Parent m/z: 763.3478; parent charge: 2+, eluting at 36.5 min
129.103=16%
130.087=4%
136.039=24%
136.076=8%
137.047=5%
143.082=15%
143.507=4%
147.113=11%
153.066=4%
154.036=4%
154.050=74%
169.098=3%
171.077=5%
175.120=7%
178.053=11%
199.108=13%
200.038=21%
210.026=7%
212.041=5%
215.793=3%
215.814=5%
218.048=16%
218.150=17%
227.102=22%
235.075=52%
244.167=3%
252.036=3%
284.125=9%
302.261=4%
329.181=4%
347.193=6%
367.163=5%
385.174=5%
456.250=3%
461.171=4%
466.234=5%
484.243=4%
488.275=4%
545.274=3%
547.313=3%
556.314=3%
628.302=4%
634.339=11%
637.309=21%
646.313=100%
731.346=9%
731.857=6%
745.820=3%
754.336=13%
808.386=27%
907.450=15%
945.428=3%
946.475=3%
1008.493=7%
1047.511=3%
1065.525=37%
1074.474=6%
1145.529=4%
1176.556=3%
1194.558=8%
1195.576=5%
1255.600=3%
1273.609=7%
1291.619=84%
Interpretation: SM(+15.99)PEGTVC(+71.04)SSIEAK - 0.90
Modifications: oxidation on M2 and propionamide on C8 | Chemical formula: C61H104N16O25S2 | Theoretical neutral mass: 1524.6800 Da | Protein match: Uncharacterized protein (Esi_0092_0010, D7G8U3) | Location: 106-119 | Measured neutral mass: 1524.681 Da | Order not fixed by the main ion series: S1-M2, S10-I11
Explained peaks:
129.103=16% y1-H2O
130.087=4% y1-NH3
136.039=24% ?
136.076=8% ?
137.047=5% ?
143.082=15% ?
143.507=4% ?
147.113=11% y1
153.066=4% ?
154.036=4% ?
154.050=74% ?
169.098=3% ?
171.077=5% b2-CH4SO
175.120=7% ?
178.053=11% ?
199.108=13% internal-PE-CO
200.038=21% ?
210.026=7% ?
212.041=5% ?
215.793=3% ?
215.814=5% ?
218.048=16% ?
218.150=17% y2
227.102=22% internal-PE
235.075=52% b2
244.167=3% ?
252.036=3% ?
284.125=9% internal-PEG
302.261=4% ?
329.181=4% y3-H2O
347.193=6% y3
367.163=5% ?
385.174=5% internal-PEGT
456.250=3% ?
461.171=4% b4
466.234=5% ?
484.243=4% internal-PEGTV
488.275=4% ?
545.274=3% ?
547.313=3% y5
556.314=3% ?
628.302=4% ?
634.339=11% y6
637.309=21% y12-H2O 2+
646.313=100% y12 2+
731.346=9% prec-CH4SO 2+
731.857=6% ?
745.820=3% ?
754.336=13% prec-H2O 2+
808.386=27% y7
907.450=15% y8
945.428=3% ?
946.475=3% ?
1008.493=7% y9
1047.511=3% y10-H2O
1065.525=37% y10
1074.474=6% ?
1145.529=4% ?
1176.556=3% y11-H2O
1194.558=8% y11
1195.576=5% ?
1255.600=3% ?
1273.609=7% y12-H2O
1291.619=84% y12

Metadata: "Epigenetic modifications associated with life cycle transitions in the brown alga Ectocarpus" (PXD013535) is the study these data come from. Organism: Ectocarpus siliculosus. The sample: strain: Ec32; material: histones from isolated nuclei; extract: acid-extracted histones, SDS-PAGE gel band, protease digest. Proteins were digested with trypsin. Measured on Q Exactive HF-X (HCD).